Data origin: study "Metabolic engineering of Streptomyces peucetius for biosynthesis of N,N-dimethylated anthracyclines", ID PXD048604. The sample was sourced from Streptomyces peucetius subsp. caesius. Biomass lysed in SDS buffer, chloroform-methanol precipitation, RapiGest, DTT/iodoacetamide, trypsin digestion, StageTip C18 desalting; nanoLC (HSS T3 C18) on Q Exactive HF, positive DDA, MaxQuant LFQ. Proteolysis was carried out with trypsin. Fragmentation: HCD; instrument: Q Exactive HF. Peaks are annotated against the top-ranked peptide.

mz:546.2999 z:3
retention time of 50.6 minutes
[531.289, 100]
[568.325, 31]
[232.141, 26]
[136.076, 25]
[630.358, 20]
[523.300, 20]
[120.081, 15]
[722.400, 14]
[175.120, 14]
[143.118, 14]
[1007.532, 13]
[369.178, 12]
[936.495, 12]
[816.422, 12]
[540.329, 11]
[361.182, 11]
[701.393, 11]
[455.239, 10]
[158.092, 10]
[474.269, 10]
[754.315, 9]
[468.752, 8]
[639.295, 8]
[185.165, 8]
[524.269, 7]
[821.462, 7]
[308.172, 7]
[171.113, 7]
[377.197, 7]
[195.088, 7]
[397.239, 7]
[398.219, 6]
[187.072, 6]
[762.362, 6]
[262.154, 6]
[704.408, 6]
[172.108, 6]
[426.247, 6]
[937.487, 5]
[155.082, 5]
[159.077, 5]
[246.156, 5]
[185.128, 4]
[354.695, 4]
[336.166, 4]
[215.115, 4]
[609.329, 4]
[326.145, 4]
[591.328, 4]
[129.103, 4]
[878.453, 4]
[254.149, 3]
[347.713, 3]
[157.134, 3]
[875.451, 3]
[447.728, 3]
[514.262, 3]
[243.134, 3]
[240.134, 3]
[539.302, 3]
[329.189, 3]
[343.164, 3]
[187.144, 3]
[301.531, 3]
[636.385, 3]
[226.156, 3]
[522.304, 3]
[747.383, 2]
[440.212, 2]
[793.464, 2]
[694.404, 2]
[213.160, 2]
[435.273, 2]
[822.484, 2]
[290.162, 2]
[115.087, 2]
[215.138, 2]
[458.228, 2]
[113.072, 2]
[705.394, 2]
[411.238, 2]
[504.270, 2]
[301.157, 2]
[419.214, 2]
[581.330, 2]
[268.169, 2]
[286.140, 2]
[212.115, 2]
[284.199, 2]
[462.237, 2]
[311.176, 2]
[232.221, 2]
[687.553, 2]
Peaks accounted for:
* 175.12 = y1
* 232.14 = y2
* 361.18 = y3
* 474.27 = y4
* 531.29 = y5
* 630.36 = y6
* 701.39 = y7
* 816.42 = y8
* 398.22 = b3
* 455.24 = b4
* 568.33 = b5
* 722.40 = b7
* 821.46 = b8
* 411.24 = b8++
* 936.50 = b9
* 468.75 = b9++
* 1007.53 = b10
* 504.27 = b10++
* 158.09 = y1-NH3
* 215.12 = y2-NH3
* 514.26 = y5-NH3
* 540.33 = a5
* 694.40 = a7
* 143.12 = int(GL-CO)
* 155.08 = int(PG)
* 159.08 = int(DA-CO)
* 171.11 = int(GL)
* 187.07 = int(DA)
* 195.09 = int(HG)
* 215.14 = int(LE-CO)
* 243.13 = int(LE)
* 254.15 = int(PGV)
* 286.14 = int(VDA)
* 308.17 = int(LHG)
* 343.16 = int(GVDA)
* 369.18 = int(PGVD)
* 440.21 = int(PGVDA)
* 120.08 = imm. F
Candidate peptides: {"FLHGLPGVDAVGLEGR": 0.99}
PTMs: none; Molecular formula: C74H117N21O21; Calculated monoisotopic mass: 1635.8733 Da; Mass error: +2.8 ppm; Bond coverage: 12 of 15; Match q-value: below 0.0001; Observed mass: 1635.878 Da
Probably co-isolated: ALIHSSIYDDFMAR, charge 3, m/z 546.94; its peaks: b2 185.13, y2 246.16, y3 377.20, b4 435.27, b5 522.30, y4 524.27, y5 639.30, y6 754.32